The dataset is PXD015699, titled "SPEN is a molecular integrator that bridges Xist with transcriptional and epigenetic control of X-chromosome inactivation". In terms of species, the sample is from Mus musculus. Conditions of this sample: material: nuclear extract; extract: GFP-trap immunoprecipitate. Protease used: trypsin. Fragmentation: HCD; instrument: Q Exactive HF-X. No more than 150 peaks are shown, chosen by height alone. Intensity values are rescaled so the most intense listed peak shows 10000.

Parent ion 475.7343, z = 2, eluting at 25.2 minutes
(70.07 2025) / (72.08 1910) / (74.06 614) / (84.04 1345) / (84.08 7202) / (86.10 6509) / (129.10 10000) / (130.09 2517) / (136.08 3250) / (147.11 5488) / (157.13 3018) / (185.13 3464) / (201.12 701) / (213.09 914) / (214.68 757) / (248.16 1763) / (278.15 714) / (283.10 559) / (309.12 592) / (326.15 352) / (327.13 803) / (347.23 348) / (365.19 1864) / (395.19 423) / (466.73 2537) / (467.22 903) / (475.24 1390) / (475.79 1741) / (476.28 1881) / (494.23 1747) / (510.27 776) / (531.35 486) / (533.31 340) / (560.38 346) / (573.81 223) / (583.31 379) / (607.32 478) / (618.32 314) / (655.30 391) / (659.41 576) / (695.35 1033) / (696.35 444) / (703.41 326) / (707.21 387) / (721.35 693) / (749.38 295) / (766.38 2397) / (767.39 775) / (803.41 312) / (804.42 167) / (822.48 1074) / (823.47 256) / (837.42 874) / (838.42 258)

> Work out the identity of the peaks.
147.11 (y1), 278.15 (y2), 365.19 (y3), 494.23 (y4), 607.32 (y5), 721.35 (y6), 129.10 (y1-H2O), 130.09 (y1-NH3), 213.09 (b2-NH3), 326.15 (b3-H2O), 327.13 (b3-NH3), 655.30 (b6-H2O), 466.73 (p-H2O²⁺), 467.22 (p-NH3²⁺), 74.06 (imm. T), 84.04 (imm. E-H2O), 84.08 (imm. K-NH3), 86.10 (imm. L/I)

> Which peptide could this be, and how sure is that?
QTNIESMK 99%
Further peaks fit a co-eluting peptide: KYQIAVTK (2+, m/z 475.79): 248.16 (y2), 347.23 (y3), 531.35 (y5), 533.31 (b4), 659.41 (y6), 703.41 (b6), 822.48 (y7)